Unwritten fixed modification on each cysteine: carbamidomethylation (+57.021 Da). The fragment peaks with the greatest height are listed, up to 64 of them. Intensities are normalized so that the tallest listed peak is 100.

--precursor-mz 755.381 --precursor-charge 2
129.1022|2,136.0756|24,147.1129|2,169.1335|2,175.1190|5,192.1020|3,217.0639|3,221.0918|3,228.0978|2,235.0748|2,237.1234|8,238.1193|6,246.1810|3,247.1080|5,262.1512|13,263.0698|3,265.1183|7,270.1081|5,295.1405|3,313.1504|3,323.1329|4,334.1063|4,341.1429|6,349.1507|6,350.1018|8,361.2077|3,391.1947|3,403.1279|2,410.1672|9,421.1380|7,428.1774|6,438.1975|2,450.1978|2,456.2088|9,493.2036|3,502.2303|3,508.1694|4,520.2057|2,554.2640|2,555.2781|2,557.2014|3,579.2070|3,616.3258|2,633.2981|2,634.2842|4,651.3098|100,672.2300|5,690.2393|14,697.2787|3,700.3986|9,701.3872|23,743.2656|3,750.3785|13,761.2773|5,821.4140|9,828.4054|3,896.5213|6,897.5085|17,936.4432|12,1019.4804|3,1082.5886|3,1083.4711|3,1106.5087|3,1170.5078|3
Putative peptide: YTYGQPVPGSVN[Deamidated]VK
Certainty: fairly confident
Next best: n/a
Elemental formula: C69H104N16O22; Cleavages seen: 7 of 13; Order taken from the database: Y1-T2, G4-Q5, P6-V7, P8-V11
Ion assignments: 136.0756 [Y immonium], 701.3872 [y7], 897.5085 [y9], 456.2088 [int(PGSVN[Deamidated])], 410.1672 [b3-H2O], 237.1234 [a2], 265.1183 [b2], 428.1774 [b3], 349.1507 [int(YGQ)], 247.1080 [b2-H2O], 246.1810 [y2], 1082.5886 [y11], 361.2077 [y3], 129.1022 [y1-H2O], 450.1978 [int(TYGQ)], 555.2781 [int(PGSVN[Deamidated]V)], 147.1129 [y1]

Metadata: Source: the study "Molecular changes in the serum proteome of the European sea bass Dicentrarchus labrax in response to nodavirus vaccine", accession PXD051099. The sample is from Dicentrarchus labrax. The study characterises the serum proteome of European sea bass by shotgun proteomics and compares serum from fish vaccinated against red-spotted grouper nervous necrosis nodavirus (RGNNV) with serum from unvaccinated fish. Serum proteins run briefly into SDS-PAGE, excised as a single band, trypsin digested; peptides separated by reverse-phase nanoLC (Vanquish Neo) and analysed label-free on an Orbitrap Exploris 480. Experimental condition: material: blood serum. Protease for the digest: trypsin. The instrument in this experiment was Orbitrap Exploris 480.